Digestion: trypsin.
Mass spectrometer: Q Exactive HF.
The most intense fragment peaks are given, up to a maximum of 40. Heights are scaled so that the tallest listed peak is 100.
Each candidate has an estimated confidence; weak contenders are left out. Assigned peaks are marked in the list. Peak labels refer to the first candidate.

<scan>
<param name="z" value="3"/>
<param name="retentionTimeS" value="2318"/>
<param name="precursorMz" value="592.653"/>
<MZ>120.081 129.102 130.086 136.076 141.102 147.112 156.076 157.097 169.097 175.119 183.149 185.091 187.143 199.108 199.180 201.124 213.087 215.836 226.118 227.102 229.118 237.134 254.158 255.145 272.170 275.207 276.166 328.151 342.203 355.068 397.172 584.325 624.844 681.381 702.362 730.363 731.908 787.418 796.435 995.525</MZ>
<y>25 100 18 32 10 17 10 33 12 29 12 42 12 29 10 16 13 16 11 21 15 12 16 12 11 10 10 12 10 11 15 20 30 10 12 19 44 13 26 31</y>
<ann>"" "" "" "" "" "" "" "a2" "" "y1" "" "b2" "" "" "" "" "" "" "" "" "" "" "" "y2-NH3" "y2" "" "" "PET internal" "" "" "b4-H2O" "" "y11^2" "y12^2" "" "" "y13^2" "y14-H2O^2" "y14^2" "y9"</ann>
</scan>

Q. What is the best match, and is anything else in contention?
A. SPETIPRPISNPSQPR
Assignment confidence: 99%

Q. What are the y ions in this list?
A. y1, y2, y9, y11, y12, y13 and y14.

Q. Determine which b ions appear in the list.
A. b2.

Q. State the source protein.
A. ATP-dependent RNA helicase dhh1 (dhh1, A1D8G1, Neosartorya fischeri), residues 423 to 438 (not unique: other genes encoding it, 3).